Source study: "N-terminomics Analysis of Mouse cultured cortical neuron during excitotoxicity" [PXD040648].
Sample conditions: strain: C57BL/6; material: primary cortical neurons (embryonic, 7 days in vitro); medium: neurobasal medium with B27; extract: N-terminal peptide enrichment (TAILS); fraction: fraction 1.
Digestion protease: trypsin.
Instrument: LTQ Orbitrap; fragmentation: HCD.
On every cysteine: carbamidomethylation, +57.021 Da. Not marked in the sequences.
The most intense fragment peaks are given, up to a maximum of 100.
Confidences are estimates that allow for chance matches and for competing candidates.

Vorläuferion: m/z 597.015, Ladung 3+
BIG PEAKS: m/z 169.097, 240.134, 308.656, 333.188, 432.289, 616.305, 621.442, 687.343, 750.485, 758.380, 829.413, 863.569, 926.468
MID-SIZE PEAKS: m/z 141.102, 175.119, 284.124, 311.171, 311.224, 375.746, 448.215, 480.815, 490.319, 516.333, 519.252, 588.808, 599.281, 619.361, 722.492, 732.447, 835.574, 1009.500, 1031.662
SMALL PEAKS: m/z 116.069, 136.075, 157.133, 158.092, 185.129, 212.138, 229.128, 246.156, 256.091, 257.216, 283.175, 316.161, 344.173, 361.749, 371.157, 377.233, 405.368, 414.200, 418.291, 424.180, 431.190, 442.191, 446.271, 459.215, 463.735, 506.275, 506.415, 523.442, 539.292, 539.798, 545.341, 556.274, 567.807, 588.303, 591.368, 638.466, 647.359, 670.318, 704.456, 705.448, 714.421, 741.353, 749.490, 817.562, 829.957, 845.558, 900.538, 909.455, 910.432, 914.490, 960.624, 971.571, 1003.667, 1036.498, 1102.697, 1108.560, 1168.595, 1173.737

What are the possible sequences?
* [Dimethyl:2H(4)]-VIK[Dimethyl:2H(4)]TDELPAAAPADSAR [90%]

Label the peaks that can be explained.
141.102 = int. PA-CO | 158.092 = y1-NH3 | 169.097 = int. PA | 175.119 = y1 | 229.128 = y2-NH3 | 240.134 = int. PAA | 246.156 = y2 | 284.124 = int. PAD | 308.656 = y6++ | 311.171 = int. PAAA | 311.224 = b5++ | 316.161 = y3-NH3 | 333.188 = y3 | 344.173 = y7++ | 371.157 = int. PADS | 375.746 = b6++ | 377.233 = int. K[Dimethyl:2H(4)]TD | 405.368 = b3 | 431.190 = y4-NH3 | 432.289 = b7++ | 442.191 = int. PADSA | 448.215 = y4 | 463.735 = y10++ | 480.815 = b8++ | 490.319 = int. IK[Dimethyl:2H(4)]TD | 506.275 = int. K[Dimethyl:2H(4)]TDE | 506.415 = b4 | 516.333 = b9++ | 519.252 = y5 | 599.281 = y6-NH3 | 616.305 = y6 | 621.442 = b5 | 670.318 = y7-NH3 | 687.343 = y7 | 722.492 = a6 | 741.353 = y8-NH3 | 750.485 = b6 | 758.380 = y8 | 829.413 = y9 | 835.574 = a7 | 845.558 = b7-H2O | 863.569 = b7 | 926.468 = y10 | 960.624 = b8 | 1003.667 = a9 | 1031.662 = b9 | 1102.697 = b10 | 1168.595 = y12 | 1173.737 = b11

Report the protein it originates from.
Clustered mitochondria protein homolog (Cluh, A0A0R4J140), residues 2 to 18.

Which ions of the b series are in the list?
b3, b4, b5, b6, b7, b8, b9, b10 and b11.

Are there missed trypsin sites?
None were missed.